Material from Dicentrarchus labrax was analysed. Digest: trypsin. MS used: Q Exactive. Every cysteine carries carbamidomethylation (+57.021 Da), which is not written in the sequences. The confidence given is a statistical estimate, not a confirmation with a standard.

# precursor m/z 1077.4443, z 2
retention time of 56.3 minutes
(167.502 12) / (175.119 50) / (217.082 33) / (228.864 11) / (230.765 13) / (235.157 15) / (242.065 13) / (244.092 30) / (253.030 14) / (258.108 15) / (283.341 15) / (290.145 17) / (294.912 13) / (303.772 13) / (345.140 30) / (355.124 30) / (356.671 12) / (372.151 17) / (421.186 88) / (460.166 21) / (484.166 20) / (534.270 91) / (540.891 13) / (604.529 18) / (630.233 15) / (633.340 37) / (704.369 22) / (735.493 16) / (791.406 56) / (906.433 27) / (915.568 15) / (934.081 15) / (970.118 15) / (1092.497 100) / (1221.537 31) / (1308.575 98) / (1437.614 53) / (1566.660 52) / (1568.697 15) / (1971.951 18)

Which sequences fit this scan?
SEQDQEESEGEDSAVIMDR
Confidence: 99%

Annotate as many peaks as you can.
[(175.12, "y1"), (290.15, "y2"), (421.19, "y3"), (534.27, "y4"), (633.34, "y5"), (704.37, "y6"), (791.41, "y7"), (906.43, "y8"), (1092.50, "y10"), (1221.54, "y11"), (1308.58, "y12"), (1437.61, "y13"), (1566.66, "y14"), (217.08, "b2"), (345.14, "b3"), (460.17, "b4"), (244.09, "QD internal"), (258.11, "EQ internal"), (372.15, "QDQ internal")]

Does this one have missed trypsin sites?
There are none.

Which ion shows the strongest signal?
The ion y10 accounts for m/z 1092.497: the last 10 residues (GEDSAVIMDR), charge 1+.

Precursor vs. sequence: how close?
Theoretical m/z 1077.4424; mass error +1.8 ppm.